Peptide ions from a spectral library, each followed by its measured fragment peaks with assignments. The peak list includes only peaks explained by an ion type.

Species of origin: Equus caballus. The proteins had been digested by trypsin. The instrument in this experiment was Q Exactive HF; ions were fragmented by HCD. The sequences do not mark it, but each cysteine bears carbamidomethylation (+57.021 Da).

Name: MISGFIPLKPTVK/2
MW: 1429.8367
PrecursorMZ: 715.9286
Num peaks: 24
104.054 18 imm. M
120.082 95 imm. F
129.103 80 y1-H2O+
130.087 15 y1-NH3+
147.113 27 y1+
183.150 10 internal-IP-CO
211.145 12 internal-IP
217.138 96 a2+
233.166 44 internal-FI-CO
245.133 26 b2+
261.159 11 internal-FI
292.131 25 internal-SGF
339.241 29 internal-PLK
405.215 12 internal-ISGF
444.284 42 y4+
508.261 14 a5+
536.256 20 b5+
572.379 10 y5+
593.866 10 y11++
636.412 11 internal-PLKPTV
782.517 100 y7+
895.604 18 y8+
1099.693 10 y10+
1186.726 45 y11+
Assignment confidence: very strong, 99%

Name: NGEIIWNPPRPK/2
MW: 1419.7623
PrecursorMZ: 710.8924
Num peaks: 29
102.056 16 imm. E
129.103 12 y1-H2O+
130.087 6 y1-NH3+
147.114 9 y1+
159.092 15 imm. W
172.073 47 b2+
244.166 10 y2+
284.088 7 b3-NH3+
300.155 8 internal-GEI
301.116 99 b3+
351.215 5 internal-PPR
386.206 5 a4+
396.190 6 b4-H2O+
397.173 12 b4-NH3+
414.200 51 b4+
497.322 9 y4+
499.291 5 a5+
510.257 6 b5-NH3+
527.287 11 b5+
594.375 100 y5+
691.395 5 y6-NH3+
708.418 49 y6+
713.365 5 b6+
827.415 5 b7+
877.473 8 y7-NH3+
894.498 85 y7+
990.560 6 y8-NH3+
1007.582 61 y8+
1120.671 25 y9+
Assignment confidence: very strong, 99%